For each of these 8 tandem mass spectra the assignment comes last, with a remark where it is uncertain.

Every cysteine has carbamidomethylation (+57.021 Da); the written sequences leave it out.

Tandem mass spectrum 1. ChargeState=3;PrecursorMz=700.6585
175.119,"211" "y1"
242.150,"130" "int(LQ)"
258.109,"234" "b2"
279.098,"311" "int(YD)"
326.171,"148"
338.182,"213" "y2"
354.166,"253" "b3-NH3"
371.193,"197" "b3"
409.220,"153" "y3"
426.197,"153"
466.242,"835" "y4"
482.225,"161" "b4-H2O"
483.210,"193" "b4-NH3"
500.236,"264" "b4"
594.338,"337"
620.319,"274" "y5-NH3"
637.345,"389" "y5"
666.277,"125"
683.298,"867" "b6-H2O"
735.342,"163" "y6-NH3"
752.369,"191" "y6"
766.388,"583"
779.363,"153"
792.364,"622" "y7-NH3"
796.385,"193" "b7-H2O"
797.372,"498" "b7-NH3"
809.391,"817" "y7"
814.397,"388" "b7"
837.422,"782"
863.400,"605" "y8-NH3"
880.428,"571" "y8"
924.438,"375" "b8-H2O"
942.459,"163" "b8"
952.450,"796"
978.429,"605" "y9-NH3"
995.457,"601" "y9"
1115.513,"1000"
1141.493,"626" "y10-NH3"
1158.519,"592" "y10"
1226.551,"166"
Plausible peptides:
1. QEIESNLQYDAGDK[+43.0058]GAYR | 90%

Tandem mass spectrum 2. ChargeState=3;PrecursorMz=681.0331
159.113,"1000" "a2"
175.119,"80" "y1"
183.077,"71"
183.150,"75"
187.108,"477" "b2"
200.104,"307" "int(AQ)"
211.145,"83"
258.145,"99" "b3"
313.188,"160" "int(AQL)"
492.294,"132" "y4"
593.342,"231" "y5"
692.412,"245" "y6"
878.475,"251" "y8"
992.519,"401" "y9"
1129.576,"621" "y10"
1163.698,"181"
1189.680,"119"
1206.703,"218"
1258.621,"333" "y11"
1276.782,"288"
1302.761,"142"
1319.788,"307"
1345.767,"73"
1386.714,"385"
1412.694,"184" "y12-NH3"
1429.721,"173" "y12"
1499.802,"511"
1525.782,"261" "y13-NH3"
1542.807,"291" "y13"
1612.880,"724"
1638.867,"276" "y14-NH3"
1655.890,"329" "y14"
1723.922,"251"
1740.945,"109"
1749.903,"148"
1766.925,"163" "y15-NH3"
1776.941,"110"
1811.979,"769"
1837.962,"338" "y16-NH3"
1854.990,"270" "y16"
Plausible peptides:
1. SVAQLLK[+43.0058]EHNADVTGFIR | 90%

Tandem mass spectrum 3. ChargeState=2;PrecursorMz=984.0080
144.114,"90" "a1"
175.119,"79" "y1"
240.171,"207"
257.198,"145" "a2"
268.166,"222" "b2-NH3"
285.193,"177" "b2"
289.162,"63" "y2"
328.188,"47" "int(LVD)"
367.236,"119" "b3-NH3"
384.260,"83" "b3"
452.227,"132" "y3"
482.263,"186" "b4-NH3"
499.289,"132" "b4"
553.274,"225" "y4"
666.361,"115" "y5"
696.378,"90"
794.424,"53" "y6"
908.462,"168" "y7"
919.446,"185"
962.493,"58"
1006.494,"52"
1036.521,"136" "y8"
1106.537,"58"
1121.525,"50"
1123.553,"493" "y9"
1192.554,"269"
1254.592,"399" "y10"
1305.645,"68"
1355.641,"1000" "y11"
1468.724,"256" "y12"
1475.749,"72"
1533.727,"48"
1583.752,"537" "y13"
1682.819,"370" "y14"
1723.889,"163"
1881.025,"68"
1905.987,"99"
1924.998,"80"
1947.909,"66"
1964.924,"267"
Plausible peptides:
1. K[+43.0058]LVDITMSQNQLTYNR | 40%
2. [+43.0058]-KLVDITMSQNQLTYNR | 25%
3. [+43.0058]-KLVDITMSQNQITYNR | 25%

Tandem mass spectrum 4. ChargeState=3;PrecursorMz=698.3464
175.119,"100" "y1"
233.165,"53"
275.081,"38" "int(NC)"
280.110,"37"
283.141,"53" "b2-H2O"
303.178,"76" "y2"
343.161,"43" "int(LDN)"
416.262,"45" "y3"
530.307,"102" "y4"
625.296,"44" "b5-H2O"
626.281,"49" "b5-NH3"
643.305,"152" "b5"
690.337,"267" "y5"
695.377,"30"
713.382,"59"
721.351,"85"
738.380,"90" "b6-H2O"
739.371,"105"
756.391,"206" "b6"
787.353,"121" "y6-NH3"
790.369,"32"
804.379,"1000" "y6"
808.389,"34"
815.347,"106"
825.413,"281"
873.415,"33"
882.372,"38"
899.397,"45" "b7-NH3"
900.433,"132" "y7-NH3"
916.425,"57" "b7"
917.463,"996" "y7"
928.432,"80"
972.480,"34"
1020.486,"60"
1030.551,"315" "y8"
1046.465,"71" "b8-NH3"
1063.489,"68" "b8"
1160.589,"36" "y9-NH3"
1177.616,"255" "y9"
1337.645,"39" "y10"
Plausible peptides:
1. EK[+43.0058]LDNLCFIINCNLQR | 75%
2. [+43.0058]-EKLDNLCFIINCNLQR | 15%

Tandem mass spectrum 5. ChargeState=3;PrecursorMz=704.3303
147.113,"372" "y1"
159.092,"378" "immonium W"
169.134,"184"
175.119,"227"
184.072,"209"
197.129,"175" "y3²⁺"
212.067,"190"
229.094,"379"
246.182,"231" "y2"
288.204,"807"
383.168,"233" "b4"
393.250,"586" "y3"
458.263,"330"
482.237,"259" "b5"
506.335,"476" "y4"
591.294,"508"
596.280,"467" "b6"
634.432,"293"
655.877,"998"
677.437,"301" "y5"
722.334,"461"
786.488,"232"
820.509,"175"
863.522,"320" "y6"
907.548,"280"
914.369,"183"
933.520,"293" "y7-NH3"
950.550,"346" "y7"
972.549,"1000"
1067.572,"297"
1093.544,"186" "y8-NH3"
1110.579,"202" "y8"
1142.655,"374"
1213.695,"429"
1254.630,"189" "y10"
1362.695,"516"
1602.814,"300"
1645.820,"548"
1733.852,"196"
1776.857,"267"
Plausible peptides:
1. STHGVNCTGSCSWK[+43.0058]IFVK | 90%

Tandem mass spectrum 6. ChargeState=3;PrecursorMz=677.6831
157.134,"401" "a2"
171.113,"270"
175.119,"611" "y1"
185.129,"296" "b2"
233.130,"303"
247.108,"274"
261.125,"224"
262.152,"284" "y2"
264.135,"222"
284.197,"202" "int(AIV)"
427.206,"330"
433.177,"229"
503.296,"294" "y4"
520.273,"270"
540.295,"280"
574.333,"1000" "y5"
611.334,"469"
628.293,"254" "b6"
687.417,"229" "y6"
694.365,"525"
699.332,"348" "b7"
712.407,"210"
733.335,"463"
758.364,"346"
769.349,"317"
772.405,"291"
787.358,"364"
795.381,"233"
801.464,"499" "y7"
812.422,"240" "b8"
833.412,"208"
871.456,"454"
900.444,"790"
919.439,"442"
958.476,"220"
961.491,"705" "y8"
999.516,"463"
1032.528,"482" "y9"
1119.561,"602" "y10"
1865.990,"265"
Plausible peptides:
1. ALEENAAIVSACNLAQISR picked at isotope +1 | 99%

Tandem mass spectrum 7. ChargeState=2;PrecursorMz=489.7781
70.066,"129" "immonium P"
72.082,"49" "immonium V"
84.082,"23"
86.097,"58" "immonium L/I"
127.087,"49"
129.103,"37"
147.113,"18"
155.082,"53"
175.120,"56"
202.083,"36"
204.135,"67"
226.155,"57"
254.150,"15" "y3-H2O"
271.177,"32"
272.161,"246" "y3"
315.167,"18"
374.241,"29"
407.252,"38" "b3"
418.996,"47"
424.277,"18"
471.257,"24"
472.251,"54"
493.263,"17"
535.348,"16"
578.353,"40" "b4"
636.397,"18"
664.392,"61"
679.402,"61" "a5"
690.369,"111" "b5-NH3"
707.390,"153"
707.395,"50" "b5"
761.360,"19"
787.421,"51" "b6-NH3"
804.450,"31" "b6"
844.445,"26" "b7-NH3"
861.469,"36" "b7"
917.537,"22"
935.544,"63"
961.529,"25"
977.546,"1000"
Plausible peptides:
1. RLHK[+43.0058]EPGV | 90%

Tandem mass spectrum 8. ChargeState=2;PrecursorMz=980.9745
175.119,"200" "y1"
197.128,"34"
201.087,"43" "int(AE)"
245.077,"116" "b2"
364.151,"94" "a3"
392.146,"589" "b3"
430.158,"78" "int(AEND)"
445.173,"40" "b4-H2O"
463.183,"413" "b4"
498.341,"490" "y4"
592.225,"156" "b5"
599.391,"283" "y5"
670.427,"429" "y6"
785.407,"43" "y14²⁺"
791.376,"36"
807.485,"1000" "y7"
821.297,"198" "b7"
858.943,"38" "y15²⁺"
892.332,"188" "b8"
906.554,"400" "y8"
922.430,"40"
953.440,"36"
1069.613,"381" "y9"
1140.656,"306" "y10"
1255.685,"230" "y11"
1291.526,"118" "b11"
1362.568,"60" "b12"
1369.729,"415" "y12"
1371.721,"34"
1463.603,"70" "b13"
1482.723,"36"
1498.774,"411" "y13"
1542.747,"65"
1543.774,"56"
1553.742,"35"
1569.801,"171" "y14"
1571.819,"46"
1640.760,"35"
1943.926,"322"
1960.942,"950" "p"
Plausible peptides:
1. [+27.9949]-SEFAENDAYVHATPLIR | 70%
2. S[+27.9949]EFAENDAYVHATPLIR | 20%

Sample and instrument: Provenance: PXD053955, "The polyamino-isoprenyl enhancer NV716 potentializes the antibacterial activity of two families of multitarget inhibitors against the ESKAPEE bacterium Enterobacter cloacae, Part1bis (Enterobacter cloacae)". The sample was prepared from Enterobacter cloacae. Proteins were proteolysed with trypsin. Mass spectrometer used: Q Exactive Plus. Fragment peaks have been charge-reduced to 1+ wherever their charge could be determined.